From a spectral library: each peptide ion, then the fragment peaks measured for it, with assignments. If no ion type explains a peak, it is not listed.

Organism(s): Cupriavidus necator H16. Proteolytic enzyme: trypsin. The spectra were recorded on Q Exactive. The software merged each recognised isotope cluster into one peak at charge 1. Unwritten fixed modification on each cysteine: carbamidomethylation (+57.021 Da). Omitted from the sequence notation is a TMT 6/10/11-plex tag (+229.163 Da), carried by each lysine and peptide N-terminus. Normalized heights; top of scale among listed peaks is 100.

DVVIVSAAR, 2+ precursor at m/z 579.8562
1) 112.088 4.19 (imm(R-NH3))
2) 158.093 8.81 (y1-NH3)
3) 159.077 3.52 (internal SA)
4) 169.098 2.30 (internal VS-H2O)
5) 175.120 31.91 (y1)
6) 185.166 1.88 (internal VI-CO)
7) 187.109 3.01 (internal VS)
8) 199.145 2.46 (internal VV)
9) 213.161 1.90 (internal VI)
10) 229.131 6.48 (y2-NH3)
11) 230.171 25.45 (tag ion)
12) 243.146 2.32 (y5-H2O++)
13) 246.157 1.97 (y2)
14) 300.168 3.59 (y3-NH3)
15) 312.230 2.10 (internal VVI)
16) 317.194 1.79 (y3)
17) 345.198 21.72 (b1)
18) 358.230 1.63 (y7++)
19) 387.199 2.32 (y4-NH3)
20) 416.272 4.79 (a2)
21) 444.267 14.30 (b2)
22) 503.294 3.74 (y5)
23) 515.341 3.23 (a3)
24) 543.336 27.73 (b3)
25) 616.379 6.11 (y6)
26) 656.420 25.70 (b4)
27) 715.447 7.25 (y7)
28) 755.488 9.12 (b5)
29) 814.516 14.78 (y8)
30) 824.510 9.08 (b6-H2O)
31) 842.519 5.03 (b6)
32) 895.547 2.25 (b7-H2O)
33) 913.557 1.56 (b7)
34) 1158.707 100.00 (prec)
Assignment confidence: 99%

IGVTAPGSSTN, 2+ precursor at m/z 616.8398
1) 133.062 58.47 (y1)
2) 155.083 31.13 (internal PG)
3) 161.093 5.75 (internal ST-CO)
4) 171.078 10.80 (internal ST-H2O)
5) 189.088 7.74 (internal ST)
6) 216.099 9.15 (y2-H2O)
7) 217.083 11.92 (y2-NH3)
8) 224.104 13.96 (internal PGS-H2O)
9) 230.172 100.00 (tag ion)
10) 234.110 24.01 (y2)
11) 242.115 26.06 (internal PGS)
12) 303.132 5.53 (y3-H2O)
13) 315.261 13.55 (a1)
14) 343.257 24.29 (b1)
15) 400.278 25.93 (b2)
16) 471.352 17.24 (a3)
17) 499.347 49.12 (b3)
18) 545.222 5.85 (y6-NH3)
19) 562.249 17.02 (y6)
20) 572.399 9.41 (a4)
21) 582.384 26.26 (b4-H2O)
22) 600.394 80.16 (b4)
23) 643.437 24.10 (a5)
24) 653.422 29.23 (b5-H2O)
25) 671.432 97.53 (b5)
26) 825.506 13.67 (b7)
27) 884.544 7.53 (a8)
28) 912.539 10.37 (b8)
29) 981.561 7.45 (b9-H2O)
Assignment confidence: 99%

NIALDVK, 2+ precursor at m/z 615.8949
1) 230.171 63.87 (tag ion)
2) 316.219 4.58 (a1)
3) 344.215 20.24 (b1)
4) 376.277 23.73 (y1)
5) 429.305 8.25 (a2)
6) 457.298 11.28 (b2)
7) 475.346 25.17 (y2)
8) 528.336 18.64 (b3)
9) 590.372 7.36 (y3)
10) 641.418 6.27 (b4)
11) 703.455 5.03 (y4)
12) 756.446 19.49 (b5)
13) 774.496 10.61 (y5)
14) 855.516 3.31 (b6)
15) 887.580 3.05 (y6)
16) 1230.788 100.00 (prec)
Assignment confidence: 99%